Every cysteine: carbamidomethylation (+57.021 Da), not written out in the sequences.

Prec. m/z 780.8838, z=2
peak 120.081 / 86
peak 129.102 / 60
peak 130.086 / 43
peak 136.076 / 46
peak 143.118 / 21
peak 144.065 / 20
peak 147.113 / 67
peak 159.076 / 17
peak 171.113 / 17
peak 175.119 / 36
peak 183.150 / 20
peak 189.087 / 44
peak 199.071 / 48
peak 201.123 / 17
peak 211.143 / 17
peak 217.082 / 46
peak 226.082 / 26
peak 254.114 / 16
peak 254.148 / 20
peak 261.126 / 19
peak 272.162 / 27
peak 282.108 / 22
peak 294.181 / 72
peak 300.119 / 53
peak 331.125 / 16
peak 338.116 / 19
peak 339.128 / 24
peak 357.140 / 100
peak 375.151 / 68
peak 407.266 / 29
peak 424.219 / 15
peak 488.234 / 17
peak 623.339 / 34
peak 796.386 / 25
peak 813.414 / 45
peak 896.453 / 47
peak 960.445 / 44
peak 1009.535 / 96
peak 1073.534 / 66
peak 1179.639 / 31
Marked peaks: 120.081: imm F, 129.102: y1-H2O, 130.086: y1-NH3, 143.118: internal GI-CO, 147.113: y1, 159.076: internal TG, 171.113: internal GI, 189.087: a2, 199.071: b2-H2O, 217.082: b2, 254.148: internal TGI-H2O, 261.126: internal LM(ox), 272.162: internal TGI, 294.181: y2, 300.119: b3-H2O, 338.116: internal M(ox)W(kyn), 357.140: b4-H2O, 375.151: b4, 407.266: y3, 488.234: b5, 623.339: y5, 796.386: y6-NH3, 813.414: y6, 896.453: y7-CH4SO, 960.445: y7, 1009.535: y8-CH4SO, 1073.534: y8, 1179.639: y10-CH4SO
Candidates, best first:
- DTTGILM(ox)W(kyn)SEIFK, probability 90%
PTMs: oxidation on M7 and oxidation to kynurenine on W8 | Molecular formula: C70H109N15O23S | Share of listed intensity explained: 82% | Order not fixed by the main ion series: D1-T2, T3-G4, S9-E10

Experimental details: Species in the dataset: Spodoptera frugiperda and Trichoplusia ni. Protein digestion was performed with trypsin. The peak lists were processed by MaxQuant, which moves fragments of known charge to their 1+ m/z.